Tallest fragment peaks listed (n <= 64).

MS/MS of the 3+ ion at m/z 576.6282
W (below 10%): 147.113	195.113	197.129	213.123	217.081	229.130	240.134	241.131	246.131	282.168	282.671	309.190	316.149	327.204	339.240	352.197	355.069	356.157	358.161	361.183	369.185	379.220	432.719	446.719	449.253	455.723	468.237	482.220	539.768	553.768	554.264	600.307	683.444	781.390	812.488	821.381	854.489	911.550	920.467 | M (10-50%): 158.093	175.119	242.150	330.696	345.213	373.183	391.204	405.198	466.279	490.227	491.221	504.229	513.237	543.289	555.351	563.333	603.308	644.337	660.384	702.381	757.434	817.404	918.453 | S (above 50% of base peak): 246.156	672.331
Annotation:
y1 +R	175.119
y4 +PPP	466.279
y5 +P	563.333
y5++	282.168
y6 +P	660.384
y6++	330.696
y7 +P	757.434
y7++	379.220
y8 +P	854.489
y1-NH3	158.093
y3-NH3	352.197
y4-NH3	449.253
Possible sequences:
  SSQGSQTTPPPPPPPPR [good]
Modifications: none | Theoretical neutral mass: 1726.8638 Da | Precursor error: -0.6 ppm | Species: Madurella mycetomatis | Precursor neutral mass: 1726.863 Da | Termini: one end was not made by the enzyme | Residues whose order the peaks leave open: S1-P9

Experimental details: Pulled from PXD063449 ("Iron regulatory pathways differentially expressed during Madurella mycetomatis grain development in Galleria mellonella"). The origin of the sample is Madurella mycetomatis. The sample: strain: MM55; material: mycelia; treatment: iron limitation; time: 7 days; medium: iron-deplete yeast nitrogen base with glucose and glutamine, pH 6.5; extract: SDS lysate, FASP tryptic digest. Protease: trypsin. Mass spectrometer Q Exactive, fragmentation HCD.